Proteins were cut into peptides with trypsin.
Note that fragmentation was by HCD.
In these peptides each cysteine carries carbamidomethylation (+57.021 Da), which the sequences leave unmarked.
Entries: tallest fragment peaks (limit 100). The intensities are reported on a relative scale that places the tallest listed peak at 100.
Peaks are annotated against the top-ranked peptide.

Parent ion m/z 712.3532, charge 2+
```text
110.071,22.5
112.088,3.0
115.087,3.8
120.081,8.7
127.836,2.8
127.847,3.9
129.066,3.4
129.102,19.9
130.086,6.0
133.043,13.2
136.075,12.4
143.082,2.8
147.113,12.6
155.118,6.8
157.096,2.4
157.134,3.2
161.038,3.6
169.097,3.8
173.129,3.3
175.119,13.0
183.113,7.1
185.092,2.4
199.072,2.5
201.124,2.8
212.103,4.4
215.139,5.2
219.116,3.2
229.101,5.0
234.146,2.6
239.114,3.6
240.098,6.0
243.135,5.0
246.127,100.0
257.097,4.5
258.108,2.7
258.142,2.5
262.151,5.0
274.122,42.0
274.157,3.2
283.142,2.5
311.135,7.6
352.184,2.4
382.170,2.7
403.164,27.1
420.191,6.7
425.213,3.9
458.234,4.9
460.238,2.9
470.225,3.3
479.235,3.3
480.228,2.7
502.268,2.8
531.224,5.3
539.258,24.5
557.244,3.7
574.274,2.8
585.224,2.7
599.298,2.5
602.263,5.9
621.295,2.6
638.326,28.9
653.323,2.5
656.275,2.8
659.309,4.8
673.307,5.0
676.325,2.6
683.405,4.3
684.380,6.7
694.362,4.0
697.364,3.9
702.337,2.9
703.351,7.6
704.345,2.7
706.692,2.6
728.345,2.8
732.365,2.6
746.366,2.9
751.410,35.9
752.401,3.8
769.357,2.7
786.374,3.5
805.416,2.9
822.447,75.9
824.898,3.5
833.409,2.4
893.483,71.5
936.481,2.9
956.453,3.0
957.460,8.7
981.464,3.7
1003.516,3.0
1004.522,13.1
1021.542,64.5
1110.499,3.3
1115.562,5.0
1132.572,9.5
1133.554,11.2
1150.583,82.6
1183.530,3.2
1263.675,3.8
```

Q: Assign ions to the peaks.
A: 112.088 R-NH3 immonium, 115.087 int AA-CO, 133.043 a1, 136.075 Y immonium, 143.082 int AA, 175.119 y1, 215.139 int LE-CO, 240.098 int EQ-H2O, 243.135 int LE, 246.127 a2, 258.108 int EQ, 262.151 y2, 274.122 b2, 403.164 b3, 425.213 y3, 502.268 y9-H2O^2, 531.224 b4, 539.258 y4, 602.263 b5, 621.295 y5-NH3, 638.326 y5, 656.275 b6-NH3, 703.351 p-H2O^2, 751.410 y6, 769.357 b7-NH3, 786.374 b7, 805.416 y7-NH3, 822.447 y7, 893.483 y8, 1004.522 y9-NH3, 1021.542 y9, 1132.572 y10-H2O, 1133.554 y10-NH3, 1150.583 y10, 1263.675 y11

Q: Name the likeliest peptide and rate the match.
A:
* CLEQAALVNYSR [very high]

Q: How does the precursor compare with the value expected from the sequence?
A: Referenced to the computed m/z of 712.3536, the error is -0.5 ppm.

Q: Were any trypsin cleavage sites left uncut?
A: There are none.